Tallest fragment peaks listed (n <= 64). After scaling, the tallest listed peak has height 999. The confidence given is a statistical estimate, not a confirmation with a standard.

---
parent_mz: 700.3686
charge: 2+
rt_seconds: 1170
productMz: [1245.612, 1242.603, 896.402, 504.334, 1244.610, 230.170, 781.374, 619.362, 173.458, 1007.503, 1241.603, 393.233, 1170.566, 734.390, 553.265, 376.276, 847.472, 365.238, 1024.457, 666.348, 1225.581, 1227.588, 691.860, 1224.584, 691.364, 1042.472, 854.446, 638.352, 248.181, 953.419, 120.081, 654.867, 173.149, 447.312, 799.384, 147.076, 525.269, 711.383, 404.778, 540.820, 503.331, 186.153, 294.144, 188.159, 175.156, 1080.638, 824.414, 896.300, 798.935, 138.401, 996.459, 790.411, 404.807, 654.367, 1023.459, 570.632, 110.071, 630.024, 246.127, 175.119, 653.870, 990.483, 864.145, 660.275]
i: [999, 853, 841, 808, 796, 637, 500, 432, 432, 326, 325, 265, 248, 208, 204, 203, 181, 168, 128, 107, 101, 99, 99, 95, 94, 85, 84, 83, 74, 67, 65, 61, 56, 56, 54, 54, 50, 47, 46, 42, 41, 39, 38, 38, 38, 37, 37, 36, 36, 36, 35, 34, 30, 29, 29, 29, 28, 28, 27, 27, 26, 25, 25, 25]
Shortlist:
1. [TMT6plex]-YC[Carbamidomethyl]LDN[Deamidated]GAK[TMT6plex]: confident
Mods: a TMT 6/10/11-plex tag on the N-terminus, carbamidomethylation on C2, deamidation on N5 and a TMT 6/10/11-plex tag on K8; Molecular formula: C55[13C]8H100N12[15N]2O19S; Calculated mass: 1398.7219 Da; Matched intensity: 51%; Cleavages seen: 7 of 7; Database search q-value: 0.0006; Species: Homo sapiens; Measured neutral mass: 1398.723 Da; Residues the ladder does not order: none
Fragment ions:
* 896.402 = b5
* 504.334 = y3
* 230.170 = intact tag
* 781.374 = b4
* 619.362 = y4
* 1007.503 = y7
* 393.233 = b1
* 734.390 = y5
* 553.265 = b2
* 376.276 = y1
* 847.472 = y6
* 365.238 = a1
* 1024.457 = b7
* 666.348 = b3
* 691.860 = parent-NH3²⁺
* 691.364 = parent-H2O²⁺
* 638.352 = a3
* 953.419 = b6
* 447.312 = y2
* 525.269 = a2
* 996.459 = a7
* 990.483 = y7-NH3

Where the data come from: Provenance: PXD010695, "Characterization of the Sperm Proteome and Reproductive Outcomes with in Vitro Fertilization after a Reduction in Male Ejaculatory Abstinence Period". Sample: Homo sapiens. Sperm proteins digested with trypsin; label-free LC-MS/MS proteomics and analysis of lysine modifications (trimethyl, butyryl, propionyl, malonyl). Sample details: material: sperm from semen; clinical group: normal. The sample was digested using trypsin. Which instrument and fragmentation? Orbitrap Fusion and HCD.